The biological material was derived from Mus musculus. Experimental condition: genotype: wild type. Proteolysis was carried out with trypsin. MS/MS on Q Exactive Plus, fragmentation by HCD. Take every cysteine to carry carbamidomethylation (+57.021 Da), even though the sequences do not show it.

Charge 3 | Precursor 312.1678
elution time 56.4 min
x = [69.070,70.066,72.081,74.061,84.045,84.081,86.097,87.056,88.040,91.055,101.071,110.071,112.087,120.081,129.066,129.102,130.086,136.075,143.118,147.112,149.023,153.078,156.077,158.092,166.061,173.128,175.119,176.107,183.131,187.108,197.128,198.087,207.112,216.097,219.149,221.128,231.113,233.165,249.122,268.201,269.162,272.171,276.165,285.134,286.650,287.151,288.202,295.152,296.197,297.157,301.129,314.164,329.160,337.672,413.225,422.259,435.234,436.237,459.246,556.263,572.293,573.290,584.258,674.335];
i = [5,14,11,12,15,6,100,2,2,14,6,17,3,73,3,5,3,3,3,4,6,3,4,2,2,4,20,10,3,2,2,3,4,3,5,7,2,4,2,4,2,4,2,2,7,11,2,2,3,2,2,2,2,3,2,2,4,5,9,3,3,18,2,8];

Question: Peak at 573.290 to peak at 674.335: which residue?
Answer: The spacing of 101.045 matches threonine (T), whose residue mass is 101.048.

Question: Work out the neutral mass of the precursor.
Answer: The value is 933.482 Da, the product of (m/z − 1.00728) and 3.

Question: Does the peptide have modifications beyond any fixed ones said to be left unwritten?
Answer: No, nothing to report.

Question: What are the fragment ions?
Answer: 86.097 [imm(L/I)], 120.081 [imm(F)], 175.119 [y1], 573.290 [y4], 110.071 [imm(H)], 74.061 [imm(T)], 287.151 [y4(2+)], 459.246 [y3], 674.335 [y5], 221.128 [int FT-CO], 233.165 [a2], 198.087 [int TN-H2O], 112.087 [imm(R-NH3)], 337.672 [y5(2+)], 216.097 [int TN], 556.263 [y4-NH3], 231.113 [int FT-H2O], 249.122 [int FT], 329.160 [y5-NH3(2+)], 87.056 [imm(N)], 158.092 [y1-NH3], 295.152 [y2-NH3], 285.134 [int FH]

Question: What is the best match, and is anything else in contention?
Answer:
  LFTNFHR (high)

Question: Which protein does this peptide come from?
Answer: Phosphatidylinositol transfer protein alpha isoform (Pitpna, P53810), residues 221 to 227.

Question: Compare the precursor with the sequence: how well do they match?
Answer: The calculated value is m/z 312.1680, and the resulting error is -0.5 ppm.

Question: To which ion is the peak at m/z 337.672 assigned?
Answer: The peak at m/z 337.672 belongs to y5(2+), i.e. the last 5 residues (TNFHR), charge 2+.

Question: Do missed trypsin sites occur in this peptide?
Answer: It has none.